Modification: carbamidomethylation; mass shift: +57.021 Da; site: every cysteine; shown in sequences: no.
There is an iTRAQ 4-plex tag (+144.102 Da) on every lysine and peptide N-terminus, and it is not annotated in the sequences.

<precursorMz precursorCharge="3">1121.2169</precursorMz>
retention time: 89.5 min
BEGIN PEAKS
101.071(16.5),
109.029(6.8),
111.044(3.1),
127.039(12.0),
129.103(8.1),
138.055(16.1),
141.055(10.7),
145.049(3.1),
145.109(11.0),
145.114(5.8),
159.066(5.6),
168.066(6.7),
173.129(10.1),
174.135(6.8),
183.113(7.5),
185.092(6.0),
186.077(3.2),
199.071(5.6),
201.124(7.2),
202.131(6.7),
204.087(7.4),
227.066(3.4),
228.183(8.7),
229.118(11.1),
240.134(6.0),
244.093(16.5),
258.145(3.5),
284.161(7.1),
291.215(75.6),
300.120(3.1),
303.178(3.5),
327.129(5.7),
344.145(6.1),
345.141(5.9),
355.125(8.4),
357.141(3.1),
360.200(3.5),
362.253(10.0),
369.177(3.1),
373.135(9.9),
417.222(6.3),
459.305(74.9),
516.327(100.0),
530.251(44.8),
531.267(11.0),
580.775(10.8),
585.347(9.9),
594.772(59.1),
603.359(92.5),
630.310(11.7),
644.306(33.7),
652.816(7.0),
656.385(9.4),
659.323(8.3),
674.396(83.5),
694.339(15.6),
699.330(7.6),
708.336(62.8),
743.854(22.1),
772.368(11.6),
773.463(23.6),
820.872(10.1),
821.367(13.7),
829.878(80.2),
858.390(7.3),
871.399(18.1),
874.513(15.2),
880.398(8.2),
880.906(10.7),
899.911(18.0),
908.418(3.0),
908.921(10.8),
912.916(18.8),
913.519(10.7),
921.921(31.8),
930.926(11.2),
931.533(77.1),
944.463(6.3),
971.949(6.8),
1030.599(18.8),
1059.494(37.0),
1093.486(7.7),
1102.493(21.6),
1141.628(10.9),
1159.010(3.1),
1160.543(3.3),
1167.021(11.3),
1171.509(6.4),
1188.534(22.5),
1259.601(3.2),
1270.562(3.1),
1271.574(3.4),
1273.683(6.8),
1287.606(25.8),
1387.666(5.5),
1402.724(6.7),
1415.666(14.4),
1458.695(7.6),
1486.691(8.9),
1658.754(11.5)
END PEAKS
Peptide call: GTGGNQREDEVQAGDTTVEDQVGTVASGPAK - very high
Modifications: only the fixed ones | Elemental formula: C131[13C]6H225N41[15N]2O55 | Calculated monoisotopic mass: 3360.6273 Da | Cleavages seen: 29 of 30 | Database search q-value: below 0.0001 | Protein's organism: Mus musculus | Precursor neutral mass: 3360.629 Da | Order taken from the database: R7-E8
Fragment ions:
y(1) +K	291.215
y(2) +A	362.253
y(3) +P	459.305
y(4) +G	516.327
y(5) +S	603.359
y(6) +A	674.396
y(7) +V	773.463
y(8) +T	874.513
y(9) +G	931.533
y(10) +V	1030.599
y(12) +DQ	1273.683
y(13) +E	1402.724
b(1) +G	202.131
b(2) +T	303.178
b(3) +G	360.200
b(4) +G	417.222
b(5) +N	531.267
b(6) +Q	659.323
b(8) +RE	944.463
b(9) +D	1059.494
b(9)++	530.251
b(10) +E	1188.534
b(10)++	594.772
b(11) +V	1287.606
b(11)++	644.306
b(12) +Q	1415.666
b(12)++	708.336
b(13) +A	1486.691
b(13)++	743.854
b(14)++ +G	772.368
b(15) +D	1658.754
b(15)++	829.878
b(16)++ +T	880.398
b(17)++ +T	930.926
b(20)++ +VED	1102.493
y(5)-H2O	585.347
y(6)-H2O	656.385
y(9)-H2O	913.519
y(11)-NH3	1141.628
b(10)-NH3	1171.509
b(12)-H2O++	699.330
b(15)-H2O++	820.872
b(15)-NH3++	821.367
b(16)-H2O++	871.399
b(17)-H2O++	921.921
b(18)-NH3++	971.949
b(20)-H2O++	1093.486
a(1)	174.135
a(10)	1160.543
a(12)	1387.666
int. TV-CO	173.129
int. TV-H2O	183.113
int. TV	201.124
int. EV	229.118
int. VGT-H2O	240.134
int. DQ	244.093
int. VGT	258.145
int. DEV	344.145
int. AGDT	345.141
int. EDQ-H2O	355.125
int. EDQ	373.135
imm Q	101.071
whole tag	145.109
b(16)++ isotope	880.906

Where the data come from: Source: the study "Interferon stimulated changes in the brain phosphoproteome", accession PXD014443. The sample was sourced from Mus musculus. Conditions of this sample: material: primary astrocytes; extract: singly phosphorylated peptides; fraction: 2. For digestion, trypsin was used. Mass spectrometer: Q Exactive.